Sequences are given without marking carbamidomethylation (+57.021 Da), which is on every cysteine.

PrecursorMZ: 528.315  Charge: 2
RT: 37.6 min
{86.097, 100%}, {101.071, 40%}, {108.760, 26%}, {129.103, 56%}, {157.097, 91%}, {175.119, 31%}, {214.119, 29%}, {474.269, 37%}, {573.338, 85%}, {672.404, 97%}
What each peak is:
imm(Q)	101.071
a2	129.103
b2	157.097
y1	175.119
y4	474.269
y5	573.338
y6	672.404
Proposed peptides:
1. VGVQVVTPTR - firm
Modified residues: none
Formula: C46H82N14O14
Monoisotopic mass: 1054.6135 Da
Explained intensity: 74%
Bond coverage: 5 of 9
Protein match: Chaperone protein DnaJ (dnaJ, A0A147FBS4)
Residues: 324-333

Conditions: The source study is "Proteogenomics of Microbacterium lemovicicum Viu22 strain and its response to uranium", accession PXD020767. The sample under study is from Microbacterium sp. LEw-1055. Experimental condition: strain: Viu22. The protease used was trypsin. Note that the instrument was Q Exactive HF.